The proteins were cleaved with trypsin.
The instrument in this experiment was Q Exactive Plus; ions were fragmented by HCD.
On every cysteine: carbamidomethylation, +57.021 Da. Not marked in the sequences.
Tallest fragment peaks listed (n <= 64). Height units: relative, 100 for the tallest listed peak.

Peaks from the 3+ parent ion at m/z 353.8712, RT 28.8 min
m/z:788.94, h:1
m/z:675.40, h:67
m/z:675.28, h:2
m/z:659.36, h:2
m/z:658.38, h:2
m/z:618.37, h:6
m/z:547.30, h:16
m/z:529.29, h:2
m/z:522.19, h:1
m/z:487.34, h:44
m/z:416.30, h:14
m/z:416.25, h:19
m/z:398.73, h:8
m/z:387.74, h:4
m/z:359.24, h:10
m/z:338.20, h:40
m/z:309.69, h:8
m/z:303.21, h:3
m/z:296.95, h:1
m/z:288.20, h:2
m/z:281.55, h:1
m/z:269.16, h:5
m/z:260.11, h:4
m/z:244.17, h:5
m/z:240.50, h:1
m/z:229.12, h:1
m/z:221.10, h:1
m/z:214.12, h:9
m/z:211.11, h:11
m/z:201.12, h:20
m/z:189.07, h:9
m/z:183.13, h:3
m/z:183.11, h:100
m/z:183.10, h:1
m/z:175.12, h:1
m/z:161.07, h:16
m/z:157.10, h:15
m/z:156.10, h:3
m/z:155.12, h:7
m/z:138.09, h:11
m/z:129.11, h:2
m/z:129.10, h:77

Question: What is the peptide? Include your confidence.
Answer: EVGVGMALRK (confident)

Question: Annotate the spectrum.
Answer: 129.10 = y1-H2O, 675.40 = y6, 487.34 = y4, 338.20 = y6++, 201.12 = a2, 416.25 = y8++, 161.07 = internal-GM-CO, 157.10 = internal-VG, 416.30 = y3, 211.11 = b2-H2O, 214.12 = internal-GVG, 189.07 = internal-GM, 309.69 = y5++, 618.37 = y5, 244.17 = y4++, 260.11 = internal-GMA, 387.74 = y7++, 303.21 = y2, 129.11 = R immonium, 658.38 = y6-NH3, 229.12 = b2

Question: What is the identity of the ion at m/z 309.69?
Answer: The signal at m/z 309.69 corresponds to y5++, namely the last 5 residues (MALRK), charge 2+.

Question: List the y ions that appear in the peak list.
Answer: y2, y3, y4, y5, y6, y7 and y8.